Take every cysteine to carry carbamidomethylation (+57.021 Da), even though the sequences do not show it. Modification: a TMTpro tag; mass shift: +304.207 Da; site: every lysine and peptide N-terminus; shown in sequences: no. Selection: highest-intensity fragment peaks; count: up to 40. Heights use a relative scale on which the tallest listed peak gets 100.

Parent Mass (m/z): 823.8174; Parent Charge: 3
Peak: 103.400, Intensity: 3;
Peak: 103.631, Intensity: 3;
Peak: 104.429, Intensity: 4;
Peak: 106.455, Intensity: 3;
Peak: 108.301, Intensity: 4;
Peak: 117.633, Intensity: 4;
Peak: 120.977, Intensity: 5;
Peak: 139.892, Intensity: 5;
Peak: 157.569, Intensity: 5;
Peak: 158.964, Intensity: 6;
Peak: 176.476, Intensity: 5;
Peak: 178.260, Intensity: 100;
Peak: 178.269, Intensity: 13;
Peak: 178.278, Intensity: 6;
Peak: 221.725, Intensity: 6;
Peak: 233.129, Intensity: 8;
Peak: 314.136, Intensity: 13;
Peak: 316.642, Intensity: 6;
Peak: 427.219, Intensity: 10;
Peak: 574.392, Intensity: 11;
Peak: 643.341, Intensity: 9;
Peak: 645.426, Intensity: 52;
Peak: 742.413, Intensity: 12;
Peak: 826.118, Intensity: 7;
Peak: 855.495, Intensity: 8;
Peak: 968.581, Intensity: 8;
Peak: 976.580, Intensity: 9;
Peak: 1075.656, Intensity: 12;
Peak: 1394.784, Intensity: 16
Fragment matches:
  643.341 y5
  742.413 y6 +V
  855.495 y7 +L
  968.581 y8 +L
  1394.784 y12
  574.392 b3 +GVL
  645.426 b4 +A
  976.580 b7 +PYA
  1075.656 b8 +V
  314.136 int. PSE
  427.219 int. PSEL
Candidates, best first:
#1 GVLAPYAVPSELLLVEEIPR	90%
Modified residues: only the fixed ones; Formula: C109[13C]7H190N24[15N]2O32; Calculated monoisotopic mass: 2468.4215 Da; Matched intensity: 45%; Protein: Malonate--CoA ligase ACSF3, mitochondrial (Acsf3, Q3URE1); Position in protein: 537-556; Species: Mus musculus; Precursor neutral mass: 2468.430 Da

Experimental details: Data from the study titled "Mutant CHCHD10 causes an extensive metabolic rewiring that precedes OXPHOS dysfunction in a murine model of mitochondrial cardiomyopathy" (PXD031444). The origin of the sample is Mus musculus. Conditions of this sample: material: heart. Digest: trypsin. The mass spectrometer used was Orbitrap Fusion Lumos, with HCD as the fragmentation method.